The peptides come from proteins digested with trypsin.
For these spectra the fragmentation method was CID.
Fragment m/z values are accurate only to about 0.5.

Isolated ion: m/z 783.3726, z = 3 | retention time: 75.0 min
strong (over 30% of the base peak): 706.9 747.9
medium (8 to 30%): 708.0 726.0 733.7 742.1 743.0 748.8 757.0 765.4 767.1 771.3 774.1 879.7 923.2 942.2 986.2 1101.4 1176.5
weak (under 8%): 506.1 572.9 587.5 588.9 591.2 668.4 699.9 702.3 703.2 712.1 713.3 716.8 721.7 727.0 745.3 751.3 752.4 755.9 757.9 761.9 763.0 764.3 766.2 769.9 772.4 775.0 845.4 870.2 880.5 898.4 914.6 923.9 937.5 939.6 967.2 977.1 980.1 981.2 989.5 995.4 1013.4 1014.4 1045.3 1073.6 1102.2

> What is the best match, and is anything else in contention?
KVDYPLELDVYDFC(+57.02)SDELK
How sure: near certain

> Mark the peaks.
506.1	b4+
588.9	y9++
591.2	y5+
726.0	b12++
751.3	y6+
752.4	y12++
845.4	b7+
879.7	b14++
898.4	y7+
923.2	b15++
1013.4	y8+
1073.6	b9+
1101.4	b18++ or y18-H2O++
1176.5	y9+

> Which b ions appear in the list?
b4, b7, b9, b12, b14 and b15.

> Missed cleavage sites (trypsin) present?
The chain stayed uncut after K1, which makes 1.

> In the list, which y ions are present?
y5, y6, y7, y8, y9 and y12.